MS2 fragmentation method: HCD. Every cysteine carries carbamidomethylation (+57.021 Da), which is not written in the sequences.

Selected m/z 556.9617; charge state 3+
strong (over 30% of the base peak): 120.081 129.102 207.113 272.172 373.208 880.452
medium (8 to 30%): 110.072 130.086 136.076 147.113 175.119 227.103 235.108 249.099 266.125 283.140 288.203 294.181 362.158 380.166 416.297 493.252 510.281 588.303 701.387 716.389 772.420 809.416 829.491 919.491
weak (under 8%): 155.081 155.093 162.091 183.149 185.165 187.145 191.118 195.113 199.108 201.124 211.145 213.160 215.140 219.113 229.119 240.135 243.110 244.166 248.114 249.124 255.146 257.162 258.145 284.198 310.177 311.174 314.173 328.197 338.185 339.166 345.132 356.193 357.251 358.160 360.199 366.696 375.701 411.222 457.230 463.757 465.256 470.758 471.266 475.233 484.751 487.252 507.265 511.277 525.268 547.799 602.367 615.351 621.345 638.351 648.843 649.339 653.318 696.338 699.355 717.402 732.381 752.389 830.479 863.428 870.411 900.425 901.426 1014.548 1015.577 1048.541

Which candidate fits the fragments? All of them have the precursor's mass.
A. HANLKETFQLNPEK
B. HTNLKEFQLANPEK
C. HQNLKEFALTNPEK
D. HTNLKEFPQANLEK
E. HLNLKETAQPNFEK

C fits best. b and y ion matches: 4 for A, 4 for B, 16 for C, 1 for D and 1 for E.

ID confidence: 99%
Assignments: 110.072: Imm-H, 120.081: Imm-F, 129.102: y1-H2O, 130.086: y1-NH3, 147.113: y1, 248.114: b2-H2O, 249.099: b2-NH3, 258.145: y2-H2O, 266.125: b2, 311.174: b5++, 356.193: internal-QNL, 362.158: b3-H2O, 366.696: b6-H2O++, 373.208: y3, 375.701: b6++, 380.166: b3, 465.256: a4, 475.233: b4-H2O, 484.751: b8++, 487.252: y4, 493.252: b4, 511.277: y13+++, 588.303: y5, 621.345: b5, 648.843: b11++, 649.339: b11++ isotope, 701.387: y6, 732.381: b6-H2O, 772.420: y7, 919.491: y8, 1048.541: y9